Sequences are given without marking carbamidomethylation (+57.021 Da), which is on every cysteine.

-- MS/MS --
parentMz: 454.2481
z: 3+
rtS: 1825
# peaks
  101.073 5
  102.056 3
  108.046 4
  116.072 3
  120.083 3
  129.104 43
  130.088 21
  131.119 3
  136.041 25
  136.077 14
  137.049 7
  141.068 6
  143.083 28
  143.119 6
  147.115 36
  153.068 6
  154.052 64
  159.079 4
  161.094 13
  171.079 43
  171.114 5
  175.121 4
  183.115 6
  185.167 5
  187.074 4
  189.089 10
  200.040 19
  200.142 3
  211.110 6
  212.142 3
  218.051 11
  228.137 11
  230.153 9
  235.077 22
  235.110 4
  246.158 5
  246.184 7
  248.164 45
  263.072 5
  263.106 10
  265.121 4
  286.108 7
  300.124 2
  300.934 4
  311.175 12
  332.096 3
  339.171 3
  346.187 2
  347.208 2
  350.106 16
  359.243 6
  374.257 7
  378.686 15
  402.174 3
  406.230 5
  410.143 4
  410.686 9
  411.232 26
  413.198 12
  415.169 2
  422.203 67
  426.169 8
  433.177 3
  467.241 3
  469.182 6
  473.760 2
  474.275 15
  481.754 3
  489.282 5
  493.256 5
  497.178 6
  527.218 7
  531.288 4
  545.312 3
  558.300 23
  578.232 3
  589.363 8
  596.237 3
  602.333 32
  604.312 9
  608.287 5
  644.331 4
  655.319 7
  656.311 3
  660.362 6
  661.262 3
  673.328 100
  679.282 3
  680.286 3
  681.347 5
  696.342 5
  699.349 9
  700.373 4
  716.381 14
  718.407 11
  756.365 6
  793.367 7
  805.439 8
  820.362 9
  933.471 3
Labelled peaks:
102.056 imm(E)
129.104 y1-H2O
130.088 y1-NH3
147.115 y1
159.079 a2
187.074 b2
374.257 y3
411.232 b4-NH3
467.241 y8++
489.282 y4
531.288 y9++
604.312 y5
644.331 b6
700.373 y6-NH3
933.471 y8
Putative peptide: ADLKESIDDARK [probable]
Elemental formula: C56H97N17O22
Calculated mass: 1359.6994 Da
Intensity explained: 16%
Cleavages seen: 8 of 11
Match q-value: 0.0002
Observed mass: 1359.722 Da
Likely interfering peptide: SM[Oxidation]DFYTK (2+), giving b2 235.077, y2 248.164, b3 350.106, b4 497.178, y4 558.300, y5 673.328, y6 820.362

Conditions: Sample conditions: material: bacterial cells; medium: meat simulation medium; time: exponential growth phase. Enzymatic digestion was performed using trypsin. How were the spectra acquired? On Q Exactive HF-X, using HCD.